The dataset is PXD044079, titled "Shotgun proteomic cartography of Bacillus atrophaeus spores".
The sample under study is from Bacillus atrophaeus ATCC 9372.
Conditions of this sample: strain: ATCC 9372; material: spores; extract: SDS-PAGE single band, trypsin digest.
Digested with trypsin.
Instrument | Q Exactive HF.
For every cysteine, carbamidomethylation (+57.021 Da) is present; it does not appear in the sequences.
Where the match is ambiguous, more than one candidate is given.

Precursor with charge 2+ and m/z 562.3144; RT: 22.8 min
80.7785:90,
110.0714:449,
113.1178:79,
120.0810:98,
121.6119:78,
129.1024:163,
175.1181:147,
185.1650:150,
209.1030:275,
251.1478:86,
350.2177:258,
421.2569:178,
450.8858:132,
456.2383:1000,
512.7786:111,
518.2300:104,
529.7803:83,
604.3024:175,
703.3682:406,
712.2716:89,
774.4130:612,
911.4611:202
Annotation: 175.1181 y1 +R; 604.3024 y5; 703.3682 y6 +V; 774.4130 y7 +A; 911.4611 y8 +H; 456.2383 y8(2+); 512.7786 y9(2+) +L; 350.2177 b3 +VLH; 421.2569 b4 +A; 185.1650 a2; 209.1030 internal HA; 251.1478 internal LH; 110.0714 imm. H
Putative peptide: VLHAVQTAER - almost certain, 99%
Modified residues: none | Formula: C48H82N16O15 | Theoretical neutral mass: 1122.6146 Da | Precursor error: -0.3 ppm | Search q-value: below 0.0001 | From protein: Recombination factor protein RarA (BATR1942_11490, A0ABM5LZA5) | Species: Bacillus atrophaeus